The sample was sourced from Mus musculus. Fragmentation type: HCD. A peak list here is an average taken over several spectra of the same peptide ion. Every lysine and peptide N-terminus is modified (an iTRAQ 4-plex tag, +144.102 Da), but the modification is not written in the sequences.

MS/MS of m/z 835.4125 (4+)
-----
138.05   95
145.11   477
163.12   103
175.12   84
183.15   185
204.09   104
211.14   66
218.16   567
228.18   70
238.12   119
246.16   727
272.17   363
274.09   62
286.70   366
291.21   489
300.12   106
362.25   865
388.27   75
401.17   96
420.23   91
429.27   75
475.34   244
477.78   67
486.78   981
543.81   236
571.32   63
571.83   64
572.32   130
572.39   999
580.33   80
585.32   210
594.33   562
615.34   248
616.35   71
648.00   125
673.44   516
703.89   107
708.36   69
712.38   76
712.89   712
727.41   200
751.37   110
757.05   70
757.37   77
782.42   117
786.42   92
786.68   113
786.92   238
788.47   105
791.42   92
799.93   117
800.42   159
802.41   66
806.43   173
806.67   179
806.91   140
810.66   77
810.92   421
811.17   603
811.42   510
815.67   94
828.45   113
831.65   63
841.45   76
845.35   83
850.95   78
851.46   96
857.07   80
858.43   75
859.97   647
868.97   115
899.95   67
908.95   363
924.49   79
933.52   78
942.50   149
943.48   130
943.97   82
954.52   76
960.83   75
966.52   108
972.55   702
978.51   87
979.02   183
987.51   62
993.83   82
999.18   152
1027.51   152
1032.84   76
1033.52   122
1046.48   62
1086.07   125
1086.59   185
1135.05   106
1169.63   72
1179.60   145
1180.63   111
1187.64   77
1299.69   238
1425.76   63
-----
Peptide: TPEKLDNTPAS[Phospho]PPRS[Phospho]PTEPSDTPIAK
Confidence in the match: 0.70
Other candidates: TPEKLDNTPAS[Phospho]PPRSPTEPS[Phospho]DTPIAK [0.20]
Positional isomers that this scan does not fully resolve.
Taxon: Mus musculus
Peak identities for the first candidate: {"291.21": "y1", "362.25": "y2", "475.34": "y3", "572.39": "y4", "286.70": "y4^2", "673.44": "y5", "788.47": "y6", "1299.69": "y11", "908.95": "y15^2", "246.16": "b1", "429.27": "b5^2", "486.78": "b6^2", "543.81": "b7^2", "594.33": "b8^2", "859.97": "y15-H3PO4^2", "899.95": "y15-H2O^2", "1027.51": "y18-H3PO4^2", "477.78": "b6-H2O^2", "585.32": "b8-H2O^2", "712.89": "b11-H3PO4^2", "218.16": "a1", "810.92": "prec-H3PO4^4", "183.15": "int PI-CO", "211.14": "int PI", "300.12": "int PSD", "401.17": "int PSDT", "727.41": "int PEKLD", "841.45": "int PEKLDN", "145.11": "tag ion", "811.17": "prec-H3PO4^4 13C", "811.42": "prec-H3PO4^4 13C2"}